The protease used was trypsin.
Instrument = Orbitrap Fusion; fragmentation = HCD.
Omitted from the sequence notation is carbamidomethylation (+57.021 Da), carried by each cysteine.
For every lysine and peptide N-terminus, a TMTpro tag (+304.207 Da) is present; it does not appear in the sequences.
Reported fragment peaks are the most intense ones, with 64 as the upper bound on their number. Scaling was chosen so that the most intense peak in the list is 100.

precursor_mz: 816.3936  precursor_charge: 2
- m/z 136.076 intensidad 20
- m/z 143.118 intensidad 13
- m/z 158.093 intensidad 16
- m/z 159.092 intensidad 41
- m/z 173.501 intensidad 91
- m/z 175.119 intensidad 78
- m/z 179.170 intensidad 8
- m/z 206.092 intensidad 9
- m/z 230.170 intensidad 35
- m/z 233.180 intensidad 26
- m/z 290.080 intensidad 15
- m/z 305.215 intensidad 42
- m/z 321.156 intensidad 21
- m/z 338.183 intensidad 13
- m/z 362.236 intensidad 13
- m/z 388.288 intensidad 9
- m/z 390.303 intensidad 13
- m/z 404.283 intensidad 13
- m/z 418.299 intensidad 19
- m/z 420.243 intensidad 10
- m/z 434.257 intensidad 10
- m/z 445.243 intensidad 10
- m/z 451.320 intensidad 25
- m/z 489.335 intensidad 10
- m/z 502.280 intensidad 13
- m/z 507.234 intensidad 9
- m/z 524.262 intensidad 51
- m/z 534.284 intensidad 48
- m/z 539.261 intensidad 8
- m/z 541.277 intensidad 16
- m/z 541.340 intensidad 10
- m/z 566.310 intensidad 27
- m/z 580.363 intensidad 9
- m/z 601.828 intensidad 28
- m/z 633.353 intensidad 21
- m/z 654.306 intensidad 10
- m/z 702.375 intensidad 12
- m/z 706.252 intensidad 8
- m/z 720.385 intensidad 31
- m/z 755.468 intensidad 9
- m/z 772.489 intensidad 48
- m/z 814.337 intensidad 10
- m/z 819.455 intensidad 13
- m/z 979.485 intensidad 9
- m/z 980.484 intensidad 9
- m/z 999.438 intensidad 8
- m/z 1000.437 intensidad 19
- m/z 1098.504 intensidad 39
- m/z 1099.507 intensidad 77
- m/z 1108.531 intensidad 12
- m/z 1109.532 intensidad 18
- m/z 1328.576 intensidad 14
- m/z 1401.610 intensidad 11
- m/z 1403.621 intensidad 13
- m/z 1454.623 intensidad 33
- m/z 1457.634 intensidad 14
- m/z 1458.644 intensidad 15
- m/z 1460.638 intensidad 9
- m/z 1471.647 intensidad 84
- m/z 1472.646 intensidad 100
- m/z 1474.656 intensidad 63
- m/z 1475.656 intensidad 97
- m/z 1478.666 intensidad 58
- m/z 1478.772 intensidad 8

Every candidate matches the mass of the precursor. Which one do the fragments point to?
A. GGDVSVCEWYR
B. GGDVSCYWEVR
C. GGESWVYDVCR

A, which is GGDVSVCEWYR. Ion types: b and y; matched: 12 for A, 7 for B and 2 for C.

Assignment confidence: confident, 99%
What each peak is:
136.076: Y immonium
158.093: y1-NH3
159.092: W immonium
175.119: y1
305.215: intact tag
321.156: y2-NH3
338.183: y2
362.236: b1
507.234: y3-NH3
524.262: y3
534.284: b3
633.353: b4
702.375: b5-H2O
720.385: b5
819.455: b6
979.485: b7
980.484: b7 iso1
999.438: y7
1098.504: y8
1108.531: b8